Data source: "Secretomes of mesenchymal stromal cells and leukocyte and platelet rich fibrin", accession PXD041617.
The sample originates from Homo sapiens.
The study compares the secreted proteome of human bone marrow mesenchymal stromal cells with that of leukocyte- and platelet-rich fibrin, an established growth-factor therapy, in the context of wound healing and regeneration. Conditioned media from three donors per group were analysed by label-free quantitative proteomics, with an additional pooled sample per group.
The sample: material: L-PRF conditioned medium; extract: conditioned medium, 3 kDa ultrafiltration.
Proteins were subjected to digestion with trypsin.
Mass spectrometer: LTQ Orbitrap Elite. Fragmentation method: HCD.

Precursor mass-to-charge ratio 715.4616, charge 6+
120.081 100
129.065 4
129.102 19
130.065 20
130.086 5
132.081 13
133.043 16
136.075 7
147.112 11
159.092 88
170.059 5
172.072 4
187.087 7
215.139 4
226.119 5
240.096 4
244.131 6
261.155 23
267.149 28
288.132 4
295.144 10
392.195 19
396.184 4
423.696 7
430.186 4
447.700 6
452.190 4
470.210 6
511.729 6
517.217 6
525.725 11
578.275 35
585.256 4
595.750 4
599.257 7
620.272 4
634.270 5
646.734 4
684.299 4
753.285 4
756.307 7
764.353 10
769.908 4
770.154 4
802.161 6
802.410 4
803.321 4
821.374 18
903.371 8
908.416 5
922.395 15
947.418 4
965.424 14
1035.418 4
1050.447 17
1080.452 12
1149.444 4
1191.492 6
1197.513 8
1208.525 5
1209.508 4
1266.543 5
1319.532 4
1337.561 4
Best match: FFTSHNGMQFSTWDNDNDKFEGNC[Carbamidomethyl]AEQDGSGWWMNK, high
Calculated mass: 4286.7218 Da
Precursor mass error: +1.0 ppm
Intensity explained: 77%
Cleavages seen: 16 of 35
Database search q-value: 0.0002
Protein match: Fibrinogen gamma chain (FGG, P02679)
Residues: 329-364
Species: Homo sapiens
Order not fixed by the main ion series: T3-H5, N6-M8, S11-A25
Explained peaks: F immonium = 120.081, y1-H2O+ = 129.102, y1-NH3+ = 130.086, C(cam) immonium = 133.043, y1+ = 147.112, W immonium = 159.092, int NG = 172.072, y2-NH3+ = 244.131, y2+ = 261.155, a2+ = 267.149, int TW = 288.132, b2+ = 295.144, y3+ = 392.195, int GWW = 430.186, b9-NH3++ = 517.217, b9++ = 525.725, y4+ = 578.275, y10-H2O++ = 595.750, b10++ = 599.257, b5+ = 620.272, b11-NH3++ = 634.270, b12-H2O++ = 684.299, y5+ = 764.353, y6+ = 821.374, y7+ = 908.416, b8+ = 922.395, y8-H2O+ = 947.418, y8+ = 965.424, b9+ = 1050.447, y9+ = 1080.452, y10-NH3+ = 1191.492, b10+ = 1197.513, y10+ = 1208.525, b11-H2O+ = 1266.543, y11-H2O+ = 1319.532, y11+ = 1337.561